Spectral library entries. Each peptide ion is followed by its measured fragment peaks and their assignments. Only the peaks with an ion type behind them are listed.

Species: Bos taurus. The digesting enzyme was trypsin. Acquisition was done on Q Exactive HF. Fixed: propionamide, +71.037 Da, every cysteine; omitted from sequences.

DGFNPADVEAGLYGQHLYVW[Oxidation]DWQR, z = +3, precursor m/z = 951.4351
212.10 132 NP internal
262.12 335 FN internal
284.13 352 PAD internal
320.12 488 b3
383.19 186 PADV internal
434.17 165 b4
489.26 550 y3
585.23 169 b6-NH3
604.28 143 y4
788.35 999 y5-H2O
806.36 324 y5
905.43 267 y6
918.94 244 y14 2+
954.46 175 y15 2+
1009.97 146 y16-H2O 2+
1018.98 259 y16 2+
1068.50 647 y7
1126.02 333 y18 2+
1181.57 339 y8
1201.57 166 y20-NH3 2+
1210.08 829 y20 2+
1318.63 352 y9
1503.72 330 y11
1666.76 289 y12
Match confidence: good, 90%